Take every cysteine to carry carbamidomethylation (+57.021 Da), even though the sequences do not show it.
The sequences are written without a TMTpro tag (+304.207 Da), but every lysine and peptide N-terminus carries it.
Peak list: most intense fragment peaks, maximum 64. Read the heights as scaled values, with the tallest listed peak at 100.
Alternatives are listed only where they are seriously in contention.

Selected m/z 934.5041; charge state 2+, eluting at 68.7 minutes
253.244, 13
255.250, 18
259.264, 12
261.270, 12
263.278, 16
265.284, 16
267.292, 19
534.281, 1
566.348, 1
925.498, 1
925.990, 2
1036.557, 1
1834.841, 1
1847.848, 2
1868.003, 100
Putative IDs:
* GGDGQINEQVDK 0.90
PTMs: only the fixed ones | Monoisotopic mass: 1866.9933 Da | Explained intensity: 50% | Cleavages seen: 3 of 11 | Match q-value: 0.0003 | Precursor neutral mass: 1866.994 Da | Residues the ladder does not order: G1-D3, G4-I6, N7-V10, D11-K12
Ions assigned:
253.244, 13 [?]
255.250, 18 [?]
259.264, 12 [?]
261.270, 12 [?]
263.278, 16 [?]
265.284, 16 [?]
267.292, 19 [?]
534.281, 1 [b(3)]
566.348, 1 [y(2)]
925.498, 1 [p-H2O^2+]
925.990, 2 [p-NH3^2+]
1036.557, 1 [y(6)]
1834.841, 1 [?]
1847.848, 2 [?]
1868.003, 100 [p]

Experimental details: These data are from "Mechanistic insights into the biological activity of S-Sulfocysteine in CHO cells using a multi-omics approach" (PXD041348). The analysed material came from Cricetulus griseus. Conditions of this sample: run type: fraction series; strain: CHO-K1 GS; material: cells; extract: tryptic peptides, high pH reversed-phase fraction; fraction: fraction 1. Digestion was done with trypsin. The experiment used timsTOF Pro as its mass spectrometer.